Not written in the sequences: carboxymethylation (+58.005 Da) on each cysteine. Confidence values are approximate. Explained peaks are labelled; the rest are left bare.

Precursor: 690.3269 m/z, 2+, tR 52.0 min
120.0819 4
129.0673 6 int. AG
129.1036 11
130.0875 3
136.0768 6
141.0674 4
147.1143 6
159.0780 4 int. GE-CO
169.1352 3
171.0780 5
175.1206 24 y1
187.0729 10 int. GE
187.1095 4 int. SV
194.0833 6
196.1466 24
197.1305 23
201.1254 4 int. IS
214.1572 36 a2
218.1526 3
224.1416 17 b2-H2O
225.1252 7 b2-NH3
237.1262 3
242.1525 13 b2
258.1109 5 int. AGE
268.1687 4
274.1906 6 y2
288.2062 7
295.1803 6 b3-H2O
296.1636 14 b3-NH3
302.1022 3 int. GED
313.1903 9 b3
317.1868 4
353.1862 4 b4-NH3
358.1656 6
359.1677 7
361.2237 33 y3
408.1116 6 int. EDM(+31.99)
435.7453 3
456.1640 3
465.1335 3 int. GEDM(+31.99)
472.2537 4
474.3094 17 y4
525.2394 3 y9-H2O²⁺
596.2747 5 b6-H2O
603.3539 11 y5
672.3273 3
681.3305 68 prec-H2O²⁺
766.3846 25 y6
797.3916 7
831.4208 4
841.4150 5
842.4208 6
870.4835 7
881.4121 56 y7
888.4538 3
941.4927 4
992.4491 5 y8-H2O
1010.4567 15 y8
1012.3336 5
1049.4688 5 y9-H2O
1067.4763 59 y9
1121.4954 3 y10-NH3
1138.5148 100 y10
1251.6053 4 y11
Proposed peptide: QLAGEDM(+31.99)EISVR
How sure: 0.90
Mods: dioxidation on M7; Mass error: -0.4 ppm; Intensity explained: 77%; Backbone bonds with an ion: 11 of 11; Precursor neutral mass: 1378.639 Da; Order taken from the database: none

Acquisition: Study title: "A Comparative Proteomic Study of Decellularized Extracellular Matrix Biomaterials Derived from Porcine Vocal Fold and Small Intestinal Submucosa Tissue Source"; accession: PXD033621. The biological source of the sample is Sus scrofa. Vocal fold dECM made by NaCl lysis, nuclease and isopropanol washes, then cryomilling. Lysates run as a single stacking gel band, reduced with DTT, alkylated with iodoacetic acid, trypsin digested. Nano-LC C18 3 h gradient, Orbitrap Fusion, HCD top speed. Digestion protease: trypsin. The peptides were measured on Orbitrap Fusion.